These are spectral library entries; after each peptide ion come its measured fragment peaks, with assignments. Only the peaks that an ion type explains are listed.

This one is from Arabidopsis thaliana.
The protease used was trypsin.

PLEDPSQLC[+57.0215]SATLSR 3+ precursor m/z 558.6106
[158.091,0.067] (y1-NH3)
[173.128,0.065] (internal-LS-CO)
[175.118,0.316] (y1)
[183.148,0.244] (a2)
[201.124,0.080] (internal-LS)
[211.144,0.148] (b2)
[242.149,0.074] (internal-QL)
[262.151,0.120] (y2)
[313.150,0.102] (internal-PSQ)
[428.178,0.096] (internal-DPSQ)
[455.214,0.612] (b4)
[476.284,0.459] (y4)
[547.320,0.334] (y5)
[552.267,0.101] (b5)
[621.289,0.272] (b6-H2O)
[634.351,0.951] (y6)
[639.300,0.195] (b6)
[767.358,0.625] (b7)
[794.380,1.000] (y7)
[880.443,0.236] (b8)
[907.465,0.368] (y8)
Confidence: 0.99

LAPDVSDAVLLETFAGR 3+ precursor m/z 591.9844
[157.133,0.214] (a2)
[175.118,0.109] (y1)
[185.128,0.157] (b2)
[213.087,0.134] (internal-PD)
[227.174,0.133] (internal-LL)
[232.140,0.173] (y2)
[243.136,0.130] (internal-LE)
[303.177,0.236] (y3)
[312.156,0.179] (internal-PDV)
[388.210,0.252] (y7-H2O++)
[450.247,0.310] (y4)
[514.217,0.105] (internal-PDVSD)
[551.294,0.566] (y5)
[585.255,0.216] (internal-PDVSDA)
[662.330,0.194] (y6-H2O)
[680.339,1.000] (y6)
[769.379,0.200] (b8)
[793.424,0.671] (y7)
[868.446,0.348] (b9)
[906.506,0.380] (y8)
[981.525,0.137] (b10)
[1278.691,0.120] (y12)
Confidence: 0.99

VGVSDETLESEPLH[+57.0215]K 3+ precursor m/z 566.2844
[147.112,0.101] (y1)
[157.097,0.290] (b2)
[159.112,0.071] (internal-VS-CO)
[187.107,0.063] (internal-VS)
[197.129,0.043] (internal-TL-H2O)
[203.065,0.070] (internal-SD)
[211.142,0.038] (internal-PL)
[215.139,0.096] (internal-TL)
[217.082,0.044] (internal-ES)
[243.135,0.051] (internal-LE)
[245.075,0.045] (internal-DE)
[256.166,0.057] (b3)
[332.109,0.056] (internal-SDE)
[341.192,0.049] (y2)
[384.206,0.043] (y6++)
[433.156,0.044] (internal-SDET)
[505.263,0.055] (y8++)
[514.256,0.072] (y13+++)
[551.330,0.432] (y4)
[555.789,0.078] (y9++)
[611.312,0.055] (y10-H2O++)
[620.313,0.136] (y10++)
[662.359,0.037] (y5-H2O)
[670.305,0.058] (b7-H2O)
[677.827,0.201] (y11++)
[680.365,0.110] (y5)
[688.313,0.056] (b7)
[712.339,0.143] (y12-H2O++)
[721.343,0.950] (y12++)
[762.363,0.040] (y13-NH3++)
[766.869,0.044] (b14-H2O++)
[767.403,0.433] (y6)
[770.876,0.358] (y13++)
[790.388,0.054] (y14-H2O++)
[790.874,0.040] (y14-NH3++)
[799.389,1.000] (y14++)
[878.436,0.128] (y7-H2O)
[896.445,0.461] (y7)
[1009.530,0.210] (y8)
[1110.576,0.178] (y9)
Confidence: 0.85

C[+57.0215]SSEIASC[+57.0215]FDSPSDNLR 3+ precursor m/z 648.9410
[157.060,0.035] (internal-SS-H2O)
[157.096,0.036] (internal-SP-CO)
[158.091,0.017] (y1-NH3)
[175.070,0.023] (internal-SS)
[175.118,0.087] (y1)
[185.091,0.029] (internal-SP)
[203.065,0.035] (internal-DS)
[217.080,0.032] (internal-SE)
[220.074,0.074] (a2)
[230.058,0.031] (b2-H2O)
[235.106,0.022] (internal-FD-CO)
[248.069,0.234] (b2)
[263.102,0.096] (internal-FD)
[280.110,0.070] (internal-C[+57.0215]F-CO)
[288.202,0.028] (y2)
[301.095,0.047] (internal-ASC[+57.0215]-H2O)
[308.106,0.026] (internal-C[+57.0215]F)
[312.156,0.025] (internal-SEI-H2O)
[317.090,0.052] (b3-H2O)
[319.105,0.036] (internal-ASC[+57.0215])
[330.165,0.050] (internal-SEI)
[335.100,0.034] (b3)
[342.178,0.017] (y6-H2O++)
[350.133,0.048] (internal-FDS)
[351.181,0.389] (y6++)
[385.692,0.068] (y7-H2O++)
[394.697,0.086] (y7++)
[395.137,0.024] (internal-SC[+57.0215]F)
[401.204,0.020] (internal-SEIA)
[402.245,0.159] (y3)
[417.197,0.041] (internal-SSEI)
[423.132,0.112] (internal-C[+57.0215]FD)
[436.149,0.020] (a4)
[443.208,0.025] (y8-H2O++)
[446.133,0.076] (b4-H2O)
[464.144,0.245] (b4)
[510.164,0.111] (internal-SC[+57.0215]FD)
[517.270,0.059] (y4)
[549.233,0.068] (a5)
[559.215,0.056] (b5-H2O)
[577.227,0.248] (b5)
[586.294,0.020] (y5-H2O)
[596.757,0.016] (y10-H2O++)
[604.303,0.270] (y5)
[630.254,0.066] (b6-H2O)
[640.277,0.016] (y11-H2O++)
[640.775,0.025] (y11-H2O++ isotope)
[683.344,0.028] (y6-H2O)
[684.335,0.053] (y6-NH3)
[701.356,1.000] (y6)
[717.285,0.072] (b7-H2O)
[735.299,0.046] (b7)
[770.382,0.023] (y7-H2O)
[771.364,0.023] (y7-NH3)
[788.388,0.635] (y7)
[877.320,0.048] (b8-H2O)
[885.404,0.122] (y8-H2O)
[895.329,0.052] (b8)
[903.415,0.605] (y8)
[1032.472,0.102] (y9-H2O)
[1050.483,0.271] (y9)
[1192.491,0.020] (y10-H2O)
[1280.528,0.019] (y11-NH3)
[1297.549,0.018] (y11)
Confidence: 0.99